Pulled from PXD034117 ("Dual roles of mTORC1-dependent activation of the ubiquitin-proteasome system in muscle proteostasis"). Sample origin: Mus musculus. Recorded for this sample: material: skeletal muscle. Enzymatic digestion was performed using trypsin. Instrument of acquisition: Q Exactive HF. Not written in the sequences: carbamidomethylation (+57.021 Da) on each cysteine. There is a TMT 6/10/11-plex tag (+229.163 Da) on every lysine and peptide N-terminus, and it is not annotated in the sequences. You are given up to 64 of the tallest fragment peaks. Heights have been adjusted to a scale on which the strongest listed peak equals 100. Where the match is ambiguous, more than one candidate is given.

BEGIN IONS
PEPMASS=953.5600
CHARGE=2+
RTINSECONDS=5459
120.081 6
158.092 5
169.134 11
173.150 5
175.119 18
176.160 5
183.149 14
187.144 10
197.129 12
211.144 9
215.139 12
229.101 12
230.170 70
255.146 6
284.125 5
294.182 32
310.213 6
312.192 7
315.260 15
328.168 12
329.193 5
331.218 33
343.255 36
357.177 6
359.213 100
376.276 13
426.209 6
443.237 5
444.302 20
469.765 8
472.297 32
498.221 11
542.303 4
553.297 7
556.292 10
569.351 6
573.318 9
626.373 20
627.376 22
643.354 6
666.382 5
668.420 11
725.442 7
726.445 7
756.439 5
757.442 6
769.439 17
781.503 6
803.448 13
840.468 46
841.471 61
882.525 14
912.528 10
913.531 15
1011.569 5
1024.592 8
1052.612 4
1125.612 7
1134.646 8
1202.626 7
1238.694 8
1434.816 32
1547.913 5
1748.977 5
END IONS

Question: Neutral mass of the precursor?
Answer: 1905.105 Da. Working: subtract the proton mass 1.00728 from the m/z, then multiply by 2.

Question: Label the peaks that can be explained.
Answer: 158.09 -> y1-NH3, 175.12 -> y1, 230.17 -> whole tag, 294.18 -> internal PVP, 310.21 -> internal IPV, 328.17 -> internal VPM, 331.22 -> a1, 357.18 -> internal LNE, 359.21 -> b1, 444.30 -> a2, 472.30 -> b2, 553.30 -> internal PVLNE, 556.29 -> y5-NH3, 569.35 -> b3, 573.32 -> y5, 666.38 -> internal PVLNEL, 668.42 -> b4, 769.44 -> y7, 781.50 -> b5, 882.53 -> y8, 1011.57 -> y9, 1024.59 -> b7, 1125.61 -> y10, 1238.69 -> y11, 1434.82 -> y13, 1547.91 -> y14

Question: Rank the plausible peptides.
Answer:
#1 EIPVLNELPVPMVAR, probability 99%

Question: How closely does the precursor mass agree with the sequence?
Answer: The calculated value is m/z 953.5553, and the resulting error is +4.9 ppm.